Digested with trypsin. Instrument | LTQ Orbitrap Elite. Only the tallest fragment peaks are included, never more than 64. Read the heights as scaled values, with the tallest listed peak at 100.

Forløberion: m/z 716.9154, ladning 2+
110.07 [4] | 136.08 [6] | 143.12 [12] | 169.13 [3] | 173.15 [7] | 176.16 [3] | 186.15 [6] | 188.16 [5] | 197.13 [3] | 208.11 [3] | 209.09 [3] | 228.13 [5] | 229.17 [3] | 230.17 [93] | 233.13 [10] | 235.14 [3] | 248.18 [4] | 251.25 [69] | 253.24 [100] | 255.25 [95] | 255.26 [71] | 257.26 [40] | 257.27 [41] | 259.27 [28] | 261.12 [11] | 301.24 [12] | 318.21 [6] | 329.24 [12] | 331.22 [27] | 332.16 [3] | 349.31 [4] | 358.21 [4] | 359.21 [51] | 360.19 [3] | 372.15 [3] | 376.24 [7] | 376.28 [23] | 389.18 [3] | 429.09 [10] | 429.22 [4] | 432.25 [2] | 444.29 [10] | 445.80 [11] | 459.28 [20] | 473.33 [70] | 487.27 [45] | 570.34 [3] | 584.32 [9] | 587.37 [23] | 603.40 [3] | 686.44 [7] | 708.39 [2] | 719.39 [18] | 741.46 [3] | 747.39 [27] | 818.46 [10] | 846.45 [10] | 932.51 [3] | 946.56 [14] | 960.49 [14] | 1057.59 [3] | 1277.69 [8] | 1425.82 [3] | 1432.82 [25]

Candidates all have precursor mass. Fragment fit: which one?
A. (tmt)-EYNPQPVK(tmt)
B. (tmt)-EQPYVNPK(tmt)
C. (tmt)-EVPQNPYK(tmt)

B
Matched b and y fragment ions: 2 for A, 11 for B and 2 for C.

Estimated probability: 0.99
Ions assigned: 136.08 -> Imm-Y, 230.17 -> cleaved tag, 331.22 -> a1+, 359.21 -> b1+, 360.19 -> PYV internal, 376.28 -> y1+, 389.18 -> QPY internal, 459.28 -> a2+, 473.33 -> y2+, 487.27 -> b2+, 570.34 -> y3-NH3+, 584.32 -> b3+, 587.37 -> y3+, 686.44 -> y4+, 719.39 -> a4+, 747.39 -> b4+, 818.46 -> a5+, 846.45 -> b5+, 932.51 -> a6+, 946.56 -> y6+, 960.49 -> b6+, 1057.59 -> y7-NH3+, 1432.82 -> parent+